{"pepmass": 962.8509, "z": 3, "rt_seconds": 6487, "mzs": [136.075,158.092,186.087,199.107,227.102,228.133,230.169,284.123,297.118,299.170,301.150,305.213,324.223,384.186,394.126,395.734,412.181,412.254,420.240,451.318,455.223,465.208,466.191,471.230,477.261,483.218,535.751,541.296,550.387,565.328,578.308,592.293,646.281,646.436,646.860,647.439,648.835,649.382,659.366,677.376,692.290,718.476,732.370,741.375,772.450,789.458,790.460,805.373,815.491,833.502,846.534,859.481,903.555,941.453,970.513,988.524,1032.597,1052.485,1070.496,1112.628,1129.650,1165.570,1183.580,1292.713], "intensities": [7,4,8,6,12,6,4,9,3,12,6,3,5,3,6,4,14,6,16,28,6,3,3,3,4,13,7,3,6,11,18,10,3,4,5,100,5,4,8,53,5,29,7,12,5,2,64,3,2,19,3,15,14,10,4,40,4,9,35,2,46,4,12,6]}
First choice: (+304.21)-DGTVLC(+47.98)ELINALYPEGQAPVK(+304.21), fairly confident, 90%
Modified residues: a TMTpro tag on the N-terminus, trioxidation on C6 and a TMTpro tag on K21; Theoretical neutral mass: 2885.5342 Da; Intensity explained: 78%; Backbone bonds with an ion: 17 of 20; Species: Homo sapiens; Order taken from the database: I9-L12
Ion assignments:
- 451.318: y(1)
- 550.387: y(2)
- 647.439: y(3)
- 324.223: y(3)²⁺
- 718.476: y(4)
- 846.534: y(5)
- 903.555: y(6)
- 1032.597: y(7)
- 1129.650: y(8)
- 565.328: y(8)²⁺
- 1292.713: y(9)
- 646.860: y(9)²⁺
- 420.240: b(1)
- 477.261: b(2)
- 578.308: b(3)
- 677.376: b(4)
- 790.460: b(5)
- 941.453: b(6)
- 1070.496: b(7)
- 1183.580: b(8)
- 1112.628: y(8)-NH3
- 659.366: b(4)-H2O
- 772.450: b(5)-H2O
- 1052.485: b(7)-H2O
- 1165.570: b(8)-H2O
- 649.382: a(4)
- 158.092: internal NA-CO
- 186.087: internal NA
- 199.107: internal PE-CO
- 227.102: internal PE
- 228.133: internal IN
- 284.123: internal PEG
- 299.170: internal INA
- 394.126: internal LC(+47.98)E
- 412.181: internal PEGQ
- 412.254: internal LINA
- 483.218: internal PEGQA
- 136.075: Imm-Y
- 305.213: cleaved tag

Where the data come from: Taxon: Homo sapiens. The enzyme used for digestion was trypsin. Mass spectrometer: Orbitrap Exploris 480. Fragmentation method: HCD.